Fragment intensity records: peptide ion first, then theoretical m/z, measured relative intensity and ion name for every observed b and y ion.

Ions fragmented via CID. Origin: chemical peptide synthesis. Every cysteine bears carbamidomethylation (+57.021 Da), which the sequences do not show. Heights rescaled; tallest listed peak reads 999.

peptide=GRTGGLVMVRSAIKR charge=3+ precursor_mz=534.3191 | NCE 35
175.119 (90) <y1+>
214.130 (20) <b2+>
303.214 (10) <y2+>
416.298 (20) <y3+>
480.792 (20) <y8++>
487.335 (20) <y4+>
514.295 (100) <b10++>
542.305 (20) <b6+>
574.367 (50) <y5+>
586.868 (20) <y10++>
593.330 (30) <b12++>
615.379 (40) <y11++>
641.373 (60) <b7+>
643.890 (110) <y12++>
649.872 (60) <b13++>
694.414 (420) <y13++>
713.919 (999) <b14++>
772.413 (40) <b8+>
871.482 (10) <b9+>

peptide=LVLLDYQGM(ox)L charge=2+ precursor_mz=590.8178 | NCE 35
213.160 (122) <b2+>
279.137 (98) <y2+>
326.244 (317) <b3+>
336.159 (366) <y3+>
439.328 (487) <b4+>
464.217 (414) <y4+>
554.355 (999) <b5+>
627.281 (878) <y5+>
717.418 (463) <b6+>
742.308 (634) <y6+>
845.477 (536) <b7+>
855.392 (244) <y7+>
902.498 (146) <b8+>
968.476 (122) <y8+>
1049.534 (536) <b9+>
1067.544 (24) <y9+>

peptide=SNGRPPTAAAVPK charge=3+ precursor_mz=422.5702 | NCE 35
202.082 (266) <b2+>
243.158 (33) <y5++>
244.166 (67) <y2+>
278.676 (33) <y6++>
343.234 (33) <y3+>
355.683 (67) <b7++>
391.201 (67) <b8++>
414.271 (166) <y4+>
415.205 (67) <b4+>
462.238 (33) <b10++>
485.308 (100) <y5+>
504.303 (67) <y10++>
511.773 (33) <b11++>
532.814 (999) <y11++>
556.345 (100) <y6+>
589.836 (166) <y12++>

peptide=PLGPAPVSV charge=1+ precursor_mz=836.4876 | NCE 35
268.166 (30) <b3+>
365.218 (90) <b4+>
401.239 (559) <y4+>
436.255 (619) <b5+>
472.277 (50) <y5+>
533.308 (80) <b6+>
569.329 (250) <y6+>
626.351 (739) <y7+>
632.377 (999) <b7+>
719.409 (350) <b8+>
739.435 (90) <y8+>

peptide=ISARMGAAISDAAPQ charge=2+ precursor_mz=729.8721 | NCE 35
244.129 (330) <y2+>
315.166 (40) <y3+>
428.262 (10) <b4+>
559.302 (10) <b5+>
572.793 (20) <b12++>
588.262 (90) <y6+>
608.311 (50) <b13++>
616.324 (10) <b6+>
629.814 (30) <y13++>
656.838 (100) <b14++>
673.330 (20) <y14++>
687.361 (30) <b7+>
701.346 (50) <y7+>
758.398 (40) <b8+>
772.384 (10) <y8+>
871.482 (210) <b9+>
958.514 (30) <b10+>
1031.483 (10) <y11+>
1073.541 (40) <b11+>
1144.578 (100) <b12+>
1215.615 (999) <b13+>
1312.668 (30) <b14+>

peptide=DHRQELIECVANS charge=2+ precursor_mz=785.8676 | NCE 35
253.093 (43) <b2+>
291.130 (29) <y3+>
390.198 (57) <y4+>
409.194 (43) <b3+>
446.735 (57) <b7++>
511.257 (100) <b8++>
537.253 (86) <b4+>
550.229 (143) <y5+>
591.272 (485) <b9++>
640.806 (814) <b10++>
659.825 (86) <y11++>
666.295 (228) <b5+>
676.325 (885) <b11++>
679.272 (271) <y6+>
728.354 (599) <y12++>
733.346 (999) <b12++>
779.379 (43) <b6+>
892.464 (757) <b7+>
905.440 (57) <y8+>
1021.506 (400) <b8+>
1034.482 (100) <y9+>
1162.541 (29) <y10+>
1181.537 (86) <b9+>
1280.605 (185) <b10+>
1318.642 (71) <y11+>
1351.642 (114) <b11+>

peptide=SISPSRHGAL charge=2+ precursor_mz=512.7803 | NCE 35
201.123 (80) <b2+>
260.160 (10) <y3+>
288.155 (100) <b3+>
320.680 (20) <y6++>
369.206 (340) <y7++>
383.204 (10) <b7++>
397.219 (70) <y4+>
411.714 (90) <b8++>
412.722 (999) <y8++>
447.233 (280) <b9++>
469.264 (10) <y9++>
553.320 (10) <y5+>
628.341 (50) <b6+>
640.353 (30) <y6+>
737.405 (270) <y7+>
765.400 (50) <b7+>
824.437 (270) <y8+>

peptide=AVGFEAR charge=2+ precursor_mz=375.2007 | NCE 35
171.113 (290) <b2+>
175.119 (50) <y1+>
228.134 (40) <b3+>
246.156 (60) <y2+>
261.637 (20) <y4++>
290.148 (20) <y5++>
339.682 (50) <y6++>
504.245 (20) <b5+>
522.267 (50) <y4+>
579.289 (999) <y5+>